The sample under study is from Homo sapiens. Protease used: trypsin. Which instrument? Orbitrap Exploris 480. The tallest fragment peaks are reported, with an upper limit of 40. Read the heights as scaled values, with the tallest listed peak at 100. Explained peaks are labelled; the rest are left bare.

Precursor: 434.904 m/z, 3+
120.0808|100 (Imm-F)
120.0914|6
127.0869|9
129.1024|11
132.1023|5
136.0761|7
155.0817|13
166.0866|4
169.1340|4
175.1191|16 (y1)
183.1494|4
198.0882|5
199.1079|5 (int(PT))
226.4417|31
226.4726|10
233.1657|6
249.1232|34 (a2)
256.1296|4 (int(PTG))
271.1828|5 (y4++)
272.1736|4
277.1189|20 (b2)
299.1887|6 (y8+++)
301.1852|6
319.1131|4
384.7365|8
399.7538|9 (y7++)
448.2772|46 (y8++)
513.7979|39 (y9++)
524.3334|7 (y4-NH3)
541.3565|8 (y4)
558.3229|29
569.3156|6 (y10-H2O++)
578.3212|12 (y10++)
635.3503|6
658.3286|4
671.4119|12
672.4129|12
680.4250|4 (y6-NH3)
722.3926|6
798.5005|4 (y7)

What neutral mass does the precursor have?
The neutral mass is 1301.690 Da, from (m/z − 1.00728) × 3.

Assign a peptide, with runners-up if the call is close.
FEMPTGVPLRR (firm, 99%)